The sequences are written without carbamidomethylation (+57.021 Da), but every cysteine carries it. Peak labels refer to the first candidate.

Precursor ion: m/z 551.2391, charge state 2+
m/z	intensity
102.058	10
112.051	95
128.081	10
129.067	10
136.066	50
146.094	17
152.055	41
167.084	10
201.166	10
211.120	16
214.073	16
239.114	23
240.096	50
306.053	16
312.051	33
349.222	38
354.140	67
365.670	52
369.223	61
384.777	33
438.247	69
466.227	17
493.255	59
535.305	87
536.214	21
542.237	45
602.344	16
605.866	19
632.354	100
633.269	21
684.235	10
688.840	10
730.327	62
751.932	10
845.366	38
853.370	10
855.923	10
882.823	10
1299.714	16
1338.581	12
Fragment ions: 369.223 [y3 +PPR], 536.214 [y4 +S[Phospho]], 633.269 [y5 +P], 730.327 [y6 +P], 365.670 [y6(2+)], 845.366 [y7 +D], 438.247 [y4-98], 535.305 [y5-98], 632.354 [y6-98], 239.114 [b2-18], 240.096 [b2-17], 354.140 [b3-18], 542.237 [precursor-18(2+)]
Rank 1: QQDPPS[Phospho]PPR
Match probability: 0.99
Formula: C43H69N14O18P | Bond coverage: 5 of 8 | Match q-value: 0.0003 | Order not fixed by the main ion series: P7-R9

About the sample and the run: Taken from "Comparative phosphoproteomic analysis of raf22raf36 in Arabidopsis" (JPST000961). The sample was prepared from Arabidopsis thaliana. The protease used was trypsin. The peptides were measured on TripleTOF 5600.